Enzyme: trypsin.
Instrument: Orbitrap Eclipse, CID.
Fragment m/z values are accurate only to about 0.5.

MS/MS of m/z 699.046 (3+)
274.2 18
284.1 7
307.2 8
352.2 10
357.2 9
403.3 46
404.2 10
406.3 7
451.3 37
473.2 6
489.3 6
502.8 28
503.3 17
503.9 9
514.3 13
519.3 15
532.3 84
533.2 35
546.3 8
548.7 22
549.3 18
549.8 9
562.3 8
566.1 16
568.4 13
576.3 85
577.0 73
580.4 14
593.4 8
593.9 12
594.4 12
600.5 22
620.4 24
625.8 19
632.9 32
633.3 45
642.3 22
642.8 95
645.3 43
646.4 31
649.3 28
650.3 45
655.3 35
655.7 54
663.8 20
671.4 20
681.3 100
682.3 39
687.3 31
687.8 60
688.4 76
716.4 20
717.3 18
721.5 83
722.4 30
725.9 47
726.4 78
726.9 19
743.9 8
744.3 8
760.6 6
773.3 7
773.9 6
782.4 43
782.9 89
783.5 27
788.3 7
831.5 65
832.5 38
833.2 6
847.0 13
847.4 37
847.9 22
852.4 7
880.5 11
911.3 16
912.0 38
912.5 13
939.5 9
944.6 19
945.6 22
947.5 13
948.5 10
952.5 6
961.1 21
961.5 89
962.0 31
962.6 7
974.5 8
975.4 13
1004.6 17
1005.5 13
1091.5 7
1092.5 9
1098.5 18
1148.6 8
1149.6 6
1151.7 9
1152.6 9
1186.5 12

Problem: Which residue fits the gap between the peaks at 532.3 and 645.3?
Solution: The spacing comes out at 113.0. That corresponds to leucine or isoleucine (L/I), residue mass 113.1.

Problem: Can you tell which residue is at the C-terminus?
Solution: Arginine, R.

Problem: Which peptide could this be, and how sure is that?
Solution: [TMTpro]-TITTPEGFLDALEEVR (confidence 0.99)

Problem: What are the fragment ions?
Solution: [(274.2, "y(2)+"), (403.3, "y(3)+"), (404.2, "y(3)+ iso1"), (406.3, "b(1)+"), (473.2, "y(8)++"), (514.3, "y(4)-H2O+"), (519.3, "b(2)+"), (532.3, "y(4)+"), (533.2, "y(4)+ iso1"), (546.3, "y(9)++"), (576.3, "b(8)++"), (620.4, "b(3)+"), (633.3, "b(9)++"), (645.3, "y(5)+"), (687.8, "y(12)++"), (716.4, "y(6)+"), (721.5, "b(4)+"), (722.4, "b(4)+ iso1"), (726.4, "b(11)++"), (782.9, "b(12)++"), (831.5, "y(7)+"), (832.5, "y(7)+ iso1"), (847.4, "b(13)++"), (944.6, "y(8)+"), (947.5, "b(6)+"), (961.1, "b(15)++"), (1004.6, "b(7)+"), (1005.5, "b(7)+ iso1"), (1091.5, "y(9)+"), (1148.6, "y(10)+"), (1149.6, "y(10)+ iso1"), (1151.7, "b(8)+")]

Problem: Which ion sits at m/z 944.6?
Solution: The peak at m/z 944.6 belongs to y(8)+, i.e. the last 8 residues (LDALEEVR), charge 1+.